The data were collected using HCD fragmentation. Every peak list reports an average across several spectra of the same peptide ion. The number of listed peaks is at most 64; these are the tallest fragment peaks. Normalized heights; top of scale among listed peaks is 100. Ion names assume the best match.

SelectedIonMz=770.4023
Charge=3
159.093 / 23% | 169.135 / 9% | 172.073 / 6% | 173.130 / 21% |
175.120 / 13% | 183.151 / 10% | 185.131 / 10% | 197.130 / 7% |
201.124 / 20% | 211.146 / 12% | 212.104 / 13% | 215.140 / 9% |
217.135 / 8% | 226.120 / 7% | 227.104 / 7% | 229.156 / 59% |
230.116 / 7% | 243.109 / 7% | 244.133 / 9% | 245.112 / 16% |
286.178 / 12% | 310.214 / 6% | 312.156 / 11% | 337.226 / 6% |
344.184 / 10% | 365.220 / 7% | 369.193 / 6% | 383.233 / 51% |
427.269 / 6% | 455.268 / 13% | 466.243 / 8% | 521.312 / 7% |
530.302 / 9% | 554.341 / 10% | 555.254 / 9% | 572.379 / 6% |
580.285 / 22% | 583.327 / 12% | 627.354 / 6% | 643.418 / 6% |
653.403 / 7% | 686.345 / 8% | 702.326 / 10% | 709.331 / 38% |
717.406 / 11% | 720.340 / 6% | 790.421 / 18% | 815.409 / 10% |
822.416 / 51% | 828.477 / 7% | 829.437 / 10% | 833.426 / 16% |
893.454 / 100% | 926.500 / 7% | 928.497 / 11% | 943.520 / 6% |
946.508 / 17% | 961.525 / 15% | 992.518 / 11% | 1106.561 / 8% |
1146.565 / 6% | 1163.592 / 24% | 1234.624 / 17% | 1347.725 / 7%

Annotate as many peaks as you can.
159.093,imm W
172.073,int(GN)
173.130,a_2
175.120,y_1
185.131,int(AL)
201.124,b_2
243.109,int(AGN)
369.193,b_3-H2O
466.243,y_4
555.254,b_5-H2O
580.285,y_5
709.331,y_6
815.409,b_7-H2O
822.416,y_7
833.426,b_7
893.454,y_8
926.500,y_17++
928.497,b_8-H2O
946.508,b_8
992.518,y_9
1106.561,y_10
1146.565,y_11-NH3
1163.592,y_11
1234.624,y_12

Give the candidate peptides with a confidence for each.
ISWADLFIL[+15.9949]AGNVALENSGFR (confidence 0.99)

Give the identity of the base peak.
m/z 893.454 is due to y_8, that is, the last 8 residues (ALENSGFR), charge 1+.

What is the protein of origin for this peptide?
Catalase-peroxidase (katG, P13029), residues 157 to 177.

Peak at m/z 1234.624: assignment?
At m/z 1234.624: y_12, corresponding to the last 12 residues (AGNVALENSGFR), charge 1+.